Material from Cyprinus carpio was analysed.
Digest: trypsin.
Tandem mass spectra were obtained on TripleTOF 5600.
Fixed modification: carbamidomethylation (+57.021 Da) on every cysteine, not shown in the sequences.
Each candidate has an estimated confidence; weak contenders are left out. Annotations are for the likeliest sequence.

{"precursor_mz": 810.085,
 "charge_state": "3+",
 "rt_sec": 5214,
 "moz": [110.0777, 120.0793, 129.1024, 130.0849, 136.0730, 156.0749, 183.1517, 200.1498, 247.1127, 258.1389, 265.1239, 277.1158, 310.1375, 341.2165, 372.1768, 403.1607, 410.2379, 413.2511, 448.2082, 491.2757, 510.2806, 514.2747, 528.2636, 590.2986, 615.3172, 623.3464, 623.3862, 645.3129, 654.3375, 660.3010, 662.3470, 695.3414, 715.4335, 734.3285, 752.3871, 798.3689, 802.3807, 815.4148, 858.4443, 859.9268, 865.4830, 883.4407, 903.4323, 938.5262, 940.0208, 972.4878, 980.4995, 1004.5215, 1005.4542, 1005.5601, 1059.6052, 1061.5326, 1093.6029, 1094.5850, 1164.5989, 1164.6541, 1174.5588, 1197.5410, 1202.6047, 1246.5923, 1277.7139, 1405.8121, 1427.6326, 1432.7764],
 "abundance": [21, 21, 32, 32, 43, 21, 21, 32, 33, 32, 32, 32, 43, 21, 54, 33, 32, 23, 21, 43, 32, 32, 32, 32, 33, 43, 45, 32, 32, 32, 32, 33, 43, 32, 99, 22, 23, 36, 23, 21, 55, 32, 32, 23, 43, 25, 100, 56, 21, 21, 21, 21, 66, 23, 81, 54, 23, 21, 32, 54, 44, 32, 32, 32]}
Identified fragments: 623.3464 y5+; 752.3871 y6+ +E; 865.4830 y7+ +I; 980.4995 y8+ +D; 1093.6029 y9+ +L; 1277.7139 y11+ +LA; 1405.8121 y12+ +K; 940.0208 y16++; 403.1607 b3-H2O+; 1005.4542 b8-H2O+; 1246.5923 b10-H2O+; 136.0730 imm. Y
Sequence: EYQELM(+15.99)NVKLALDIEIATYR [probable, 90%]
Elemental formula: C108H174N26O35S; Monoisotopic mass: 2427.2356 Da; Matched intensity: 28%; Cleavages seen: 8 of 19; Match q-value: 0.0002; Precursor neutral mass: 2427.233 Da